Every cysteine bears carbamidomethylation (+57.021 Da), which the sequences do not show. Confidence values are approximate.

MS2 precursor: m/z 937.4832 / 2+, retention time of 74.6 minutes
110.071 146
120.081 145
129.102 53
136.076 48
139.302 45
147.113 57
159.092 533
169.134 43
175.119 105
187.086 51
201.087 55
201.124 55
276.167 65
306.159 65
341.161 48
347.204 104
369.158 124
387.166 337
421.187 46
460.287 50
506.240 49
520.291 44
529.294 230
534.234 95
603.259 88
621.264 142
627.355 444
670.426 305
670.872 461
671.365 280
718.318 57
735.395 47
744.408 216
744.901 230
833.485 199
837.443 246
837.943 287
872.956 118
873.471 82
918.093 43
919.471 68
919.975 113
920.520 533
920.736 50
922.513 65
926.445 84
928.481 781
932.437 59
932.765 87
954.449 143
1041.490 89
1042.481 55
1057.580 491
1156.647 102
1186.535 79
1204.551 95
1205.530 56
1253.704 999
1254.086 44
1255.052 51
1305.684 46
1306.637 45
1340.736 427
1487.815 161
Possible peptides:
  EAWFSPVHSYPLLATR (prob. 99%)
Molecular formula: C89H128N22O23
Calculated monoisotopic mass: 1872.9523 Da
Error: -0.2 ppm
Intensity explained: 82%
Backbone bonds with an ion: 14 of 15
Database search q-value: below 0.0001
Source protein: Beta-1-syntrophin (Sntb1, Q99L88)
Protein positions: 363-378
Protein's organism: Mus musculus
Peak labels: 110.071 Imm-H, 120.081 Imm-F, 136.076 Imm-Y, 159.092 Imm-W, 175.119 y(1), 201.087 b(2), 276.167 y(2), 347.204 y(3), 369.158 b(3)-18, 387.166 b(3), 421.187 internal-WFS, 460.287 y(4), 506.240 a(4), 520.291 y(9)-18^2, 529.294 y(9)^2, 534.234 b(4), 603.259 b(5)-18, 621.264 b(5), 627.355 y(11)^2, 670.426 y(6), 670.872 y(12)^2, 718.318 b(6), 735.395 y(13)-18^2, 744.408 y(13)^2, 833.485 y(7), 837.443 y(14)^2, 837.943 y(14)^2 M+1, 872.956 y(15)^2, 920.520 y(8), 928.481 parent-18^2, 954.449 b(8), 1041.490 b(9), 1057.580 y(9), 1156.647 y(10), 1186.535 b(10)-18, 1204.551 b(10), 1253.704 y(11), 1340.736 y(12), 1487.815 y(13)

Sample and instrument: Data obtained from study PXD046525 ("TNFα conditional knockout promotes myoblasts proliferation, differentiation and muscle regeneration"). The sample derives from Mus musculus. Protease used: trypsin. Tandem mass spectra were obtained on Orbitrap Exploris 480 by means of HCD fragmentation.